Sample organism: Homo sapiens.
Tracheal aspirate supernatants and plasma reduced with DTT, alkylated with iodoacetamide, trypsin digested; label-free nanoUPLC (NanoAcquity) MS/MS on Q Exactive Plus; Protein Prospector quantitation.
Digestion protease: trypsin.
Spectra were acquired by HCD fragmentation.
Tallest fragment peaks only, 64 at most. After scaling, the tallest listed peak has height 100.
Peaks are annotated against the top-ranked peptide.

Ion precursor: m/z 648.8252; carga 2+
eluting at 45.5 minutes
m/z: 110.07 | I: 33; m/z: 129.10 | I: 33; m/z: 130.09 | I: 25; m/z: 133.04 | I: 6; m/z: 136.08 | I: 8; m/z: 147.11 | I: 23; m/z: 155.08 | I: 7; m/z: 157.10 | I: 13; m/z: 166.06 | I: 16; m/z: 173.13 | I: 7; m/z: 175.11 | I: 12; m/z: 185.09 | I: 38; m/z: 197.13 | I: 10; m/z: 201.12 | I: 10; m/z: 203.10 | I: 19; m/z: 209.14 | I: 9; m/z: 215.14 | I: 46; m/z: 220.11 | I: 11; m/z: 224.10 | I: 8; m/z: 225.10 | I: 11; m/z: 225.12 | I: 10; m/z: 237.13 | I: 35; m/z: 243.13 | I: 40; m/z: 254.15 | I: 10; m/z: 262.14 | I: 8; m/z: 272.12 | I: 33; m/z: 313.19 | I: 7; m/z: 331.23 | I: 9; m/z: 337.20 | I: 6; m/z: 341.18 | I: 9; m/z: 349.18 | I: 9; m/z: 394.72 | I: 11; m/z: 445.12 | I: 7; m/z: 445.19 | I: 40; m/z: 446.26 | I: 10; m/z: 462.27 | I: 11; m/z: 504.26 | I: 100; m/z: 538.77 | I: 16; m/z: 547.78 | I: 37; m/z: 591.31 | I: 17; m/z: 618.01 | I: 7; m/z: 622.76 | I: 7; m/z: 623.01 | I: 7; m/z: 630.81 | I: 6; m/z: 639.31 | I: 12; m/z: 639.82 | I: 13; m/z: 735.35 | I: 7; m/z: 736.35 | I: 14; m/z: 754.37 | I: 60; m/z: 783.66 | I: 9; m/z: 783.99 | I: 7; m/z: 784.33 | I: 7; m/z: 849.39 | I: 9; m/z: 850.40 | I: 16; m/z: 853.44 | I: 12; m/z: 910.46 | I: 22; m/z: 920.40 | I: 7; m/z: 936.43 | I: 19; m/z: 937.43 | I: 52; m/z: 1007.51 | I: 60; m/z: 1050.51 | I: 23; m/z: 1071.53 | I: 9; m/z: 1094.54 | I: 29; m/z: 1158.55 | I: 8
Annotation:
y3: 349.18
y4: 462.27
y5: 591.31
y6: 754.37
y7: 853.44
y8: 910.46
y9: 1007.51
y9(2+): 504.26
y10: 1094.54
y10(2+): 547.78
b2: 203.10
y6-H2O: 736.35
y10-H2O(2+): 538.77
b2-H2O: 185.09
b3-H2O: 272.12
a2: 175.11
a3: 262.14
precursor-H2O(2+): 639.82
GV-CO internal: 129.10
PG internal: 155.08
GV internal: 157.10
LS-CO internal: 173.13
LS internal: 201.12
EL-CO internal: 215.14
EL-H2O internal: 225.12
EL internal: 243.13
PGV internal: 254.15
SPGV internal: 341.18
imm. Y: 136.08
Best hit: TTSPGVYELSSR
Estimated probability: 99%
Modifications: none; Molecular formula: C55H89N15O21; Monoisotopic mass: 1295.6357 Da; Intensity explained: 59%; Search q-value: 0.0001; From protein: IgGFc-binding protein (FCGBP, Q9Y6R7); Position in protein: 5253-5264; Organism: Homo sapiens; Measured neutral mass: 1295.636 Da; Specificity: one end was not made by the enzyme; Residues whose order the peaks leave open: S10-R12